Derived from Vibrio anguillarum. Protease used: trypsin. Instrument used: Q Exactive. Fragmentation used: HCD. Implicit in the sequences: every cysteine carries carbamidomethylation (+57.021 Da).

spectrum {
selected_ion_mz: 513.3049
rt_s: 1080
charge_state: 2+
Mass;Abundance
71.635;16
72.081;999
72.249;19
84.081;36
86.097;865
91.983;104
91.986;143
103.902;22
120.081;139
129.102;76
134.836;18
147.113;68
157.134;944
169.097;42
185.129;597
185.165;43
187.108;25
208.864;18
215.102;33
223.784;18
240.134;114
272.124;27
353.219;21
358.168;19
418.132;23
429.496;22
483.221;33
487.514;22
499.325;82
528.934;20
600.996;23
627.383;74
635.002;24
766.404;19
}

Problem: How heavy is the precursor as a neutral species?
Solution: 1024.595 Da, calculated as (m/z − 1.00728) × 2.

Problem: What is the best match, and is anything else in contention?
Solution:
#1 ALVDGAPAAIK	95%

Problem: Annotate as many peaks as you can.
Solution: {"V immonium": 72.08, "K-NH3 immonium": 84.08, "L/I immonium": 86.10, "y1-H2O": 129.10, "y1": 147.11, "a2": 157.13, "internal AP": 169.10, "b2": 185.13, "internal VD-CO": 187.11, "internal VD": 215.10, "internal APA": 240.13, "internal VDG": 272.12, "internal PAAI": 353.22, "y5": 499.33, "y7": 627.38, "b9": 766.40}

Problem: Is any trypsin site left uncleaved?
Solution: It has none.

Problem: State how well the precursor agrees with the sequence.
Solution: The expected m/z is 513.3031, making the error +3.5 ppm.

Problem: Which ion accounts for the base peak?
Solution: m/z: 72.081 | Ion: V immonium | Description: the immonium ion of valine

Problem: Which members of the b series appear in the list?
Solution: b2 and b9.